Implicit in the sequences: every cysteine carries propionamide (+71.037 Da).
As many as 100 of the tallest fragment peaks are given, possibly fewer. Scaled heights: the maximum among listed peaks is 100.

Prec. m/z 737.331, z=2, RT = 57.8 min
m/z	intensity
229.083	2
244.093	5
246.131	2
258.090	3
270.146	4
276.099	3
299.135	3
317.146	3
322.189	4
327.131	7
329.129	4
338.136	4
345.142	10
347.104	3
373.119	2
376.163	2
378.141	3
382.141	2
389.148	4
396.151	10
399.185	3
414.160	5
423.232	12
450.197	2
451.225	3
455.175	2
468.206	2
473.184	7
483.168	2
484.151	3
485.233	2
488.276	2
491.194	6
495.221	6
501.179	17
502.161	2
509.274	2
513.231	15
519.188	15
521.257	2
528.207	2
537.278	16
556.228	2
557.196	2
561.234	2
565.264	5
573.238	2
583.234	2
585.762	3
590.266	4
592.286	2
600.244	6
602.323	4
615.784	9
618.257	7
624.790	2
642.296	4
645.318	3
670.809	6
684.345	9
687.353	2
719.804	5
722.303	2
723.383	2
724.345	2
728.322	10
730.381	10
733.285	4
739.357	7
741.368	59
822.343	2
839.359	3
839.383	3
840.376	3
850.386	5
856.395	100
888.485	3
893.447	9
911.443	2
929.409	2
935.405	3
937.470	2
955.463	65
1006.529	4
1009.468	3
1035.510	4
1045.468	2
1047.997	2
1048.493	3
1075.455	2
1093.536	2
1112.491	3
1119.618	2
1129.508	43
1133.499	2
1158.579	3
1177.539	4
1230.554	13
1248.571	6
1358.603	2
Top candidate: N(deam)GATCVDGFNTFR (0.99)
Mods: deamidation on N1; Monoisotopic mass: 1472.6354 Da; Bond coverage: 10 of 12; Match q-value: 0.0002; Protein's organism: Homo sapiens; Precursor neutral mass: 1472.647 Da; Residues whose order the peaks leave open: G2-A3, F12-R13
Explained peaks: y2 at 322.189; y3 at 423.232; y4 at 537.278; y5 at 684.345; y6 at 741.368; y7 at 856.395; y8 at 955.463; y9 at 1129.508; y9^2+ at 565.264; y10 at 1230.554; y10^2+ at 615.784; y12 at 1358.603; b3 at 244.093; b4 at 345.142; b5 at 519.188; b6 at 618.257; b7 at 733.285; y6-NH3 at 724.345; y7-NH3 at 839.359; y8-H2O at 937.470; y9-NH3 at 1112.491; y11-H2O^2+ at 642.296; y12-H2O^2+ at 670.809; b4-H2O at 327.131; b5-H2O at 501.179; b5-NH3 at 502.161; b6-H2O at 600.244; a4 at 317.146; a5 at 491.194; precursor-H2O^2+ at 728.322; internal-TC-H2O at 258.090; internal-TC at 276.099; internal-CVD at 389.148

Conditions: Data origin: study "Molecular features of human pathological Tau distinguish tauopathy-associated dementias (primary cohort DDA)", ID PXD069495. Derived from Homo sapiens. Recorded for this sample: material: cerebral cortex; clinical group: chronic traumatic encephalopathy; extract: sarkosyl-insoluble fraction. Protein digestion was performed with trypsin. Instrument for these spectra: timsTOF Pro.